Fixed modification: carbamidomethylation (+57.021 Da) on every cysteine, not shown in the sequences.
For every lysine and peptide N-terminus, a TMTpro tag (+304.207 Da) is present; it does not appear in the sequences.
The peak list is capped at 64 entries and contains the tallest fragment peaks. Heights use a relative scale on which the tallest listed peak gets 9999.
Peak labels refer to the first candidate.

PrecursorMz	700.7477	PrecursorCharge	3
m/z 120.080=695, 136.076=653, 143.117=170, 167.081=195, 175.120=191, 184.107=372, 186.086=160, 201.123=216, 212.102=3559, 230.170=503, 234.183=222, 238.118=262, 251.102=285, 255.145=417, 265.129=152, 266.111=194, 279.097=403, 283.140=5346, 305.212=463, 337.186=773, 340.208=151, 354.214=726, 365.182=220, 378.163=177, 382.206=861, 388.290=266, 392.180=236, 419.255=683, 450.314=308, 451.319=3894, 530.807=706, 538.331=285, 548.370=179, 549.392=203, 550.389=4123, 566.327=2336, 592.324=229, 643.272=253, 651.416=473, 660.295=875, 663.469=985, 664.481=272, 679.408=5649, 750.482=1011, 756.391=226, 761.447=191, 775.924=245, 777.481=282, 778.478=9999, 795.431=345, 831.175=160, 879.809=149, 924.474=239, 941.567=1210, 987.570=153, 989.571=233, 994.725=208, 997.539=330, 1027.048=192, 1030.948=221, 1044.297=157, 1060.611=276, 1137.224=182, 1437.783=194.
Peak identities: y1+ = 451.319 | y2+ = 550.389 | y3+ = 663.469 | y5+ = 941.567 | b1+ = 419.255 | b2+ = 566.327 | b3+ = 679.408 | b4+ = 778.478 | b6+ = 989.571 | b7+ = 1060.611 | b10+ = 1437.783 | b4-NH3+ = 761.447 | a2+ = 538.331 | a3+ = 651.416 | a4+ = 750.482 | int. PN-CO = 184.107 | int. NA = 186.086 | int. PN = 212.102 | int. YD-CO = 251.102 | int. YD = 279.097 | int. PNA = 283.140 | int. VYD = 378.163 | int. VPNA = 382.206 | int. YDI = 392.180 | int. PNAVYD = 660.295 | immonium F = 120.080 | immonium Y = 136.076 | cleaved tag = 305.212
Interpretation: NFLVPNAVYDIVK (0.99)
PTMs: only the fixed ones
Calculated monoisotopic mass: 2099.2276 Da
Mass error: -3.0 ppm
Intensity explained: 82%
Bonds covered: 10 of 12
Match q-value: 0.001
Protein: Erlin-2 (ERLIN2, O94905)
Residues: 93-105
Taxon: Homo sapiens
Neutral mass: 2099.221 Da
Specificity: one end was not made by the enzyme
Order taken from the database: P5-N6, Y9-D10

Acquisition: The sample derives from Homo sapiens. Experimental condition: run type: fraction series; material: spinal cord tissue; extract: high-pH reversed-phase peptide fraction; fraction: 25. Proteins were cut into peptides with trypsin. The instrument was Orbitrap Astral, and the fragmentation method was HCD.